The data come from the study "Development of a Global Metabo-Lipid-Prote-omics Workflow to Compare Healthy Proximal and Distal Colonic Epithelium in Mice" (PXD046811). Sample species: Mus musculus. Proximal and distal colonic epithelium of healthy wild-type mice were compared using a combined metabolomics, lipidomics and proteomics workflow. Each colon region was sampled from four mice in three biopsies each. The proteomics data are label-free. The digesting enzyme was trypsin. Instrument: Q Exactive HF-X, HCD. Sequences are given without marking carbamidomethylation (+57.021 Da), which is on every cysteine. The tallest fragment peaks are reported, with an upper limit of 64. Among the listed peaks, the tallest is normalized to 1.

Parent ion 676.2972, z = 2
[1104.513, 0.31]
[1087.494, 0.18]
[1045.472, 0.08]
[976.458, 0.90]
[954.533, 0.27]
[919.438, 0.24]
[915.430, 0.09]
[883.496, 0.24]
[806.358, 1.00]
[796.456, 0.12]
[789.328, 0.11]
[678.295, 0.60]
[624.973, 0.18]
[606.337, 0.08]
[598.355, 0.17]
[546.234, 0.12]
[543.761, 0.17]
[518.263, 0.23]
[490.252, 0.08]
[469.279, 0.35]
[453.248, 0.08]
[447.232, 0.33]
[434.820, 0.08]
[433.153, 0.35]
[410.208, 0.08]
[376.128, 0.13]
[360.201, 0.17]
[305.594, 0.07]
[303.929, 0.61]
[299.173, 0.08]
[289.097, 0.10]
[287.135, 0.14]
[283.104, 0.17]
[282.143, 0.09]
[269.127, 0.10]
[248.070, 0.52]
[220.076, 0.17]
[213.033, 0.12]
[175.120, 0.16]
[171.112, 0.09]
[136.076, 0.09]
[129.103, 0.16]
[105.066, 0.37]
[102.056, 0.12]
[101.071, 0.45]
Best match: SCQGIQCASGQR, probability 0.99
Modifications: only the fixed ones
Molecular formula: C50H86N20O20S2
Calculated monoisotopic mass: 1350.5769 Da
Backbone bonds with an ion: 9 of 11
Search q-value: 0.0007
Taxon: Mus musculus
Stretches of unproven order: S1-C2, G10-Q11
Assigned peaks: 101.071 = immonium Q, 171.112 = GI internal, 175.120 = y1, 220.076 = a2, 248.070 = b2, 289.097 = CQ internal, 299.173 = QGI internal, 360.201 = y3, 376.128 = b3, 433.153 = b4, 447.232 = y4, 518.263 = y5, 543.761 = y10-H2O++, 546.234 = b5, 678.295 = y6, 789.328 = y7-NH3, 806.358 = y7, 919.438 = y8, 976.458 = y9, 1087.494 = y10-NH3, 1104.513 = y10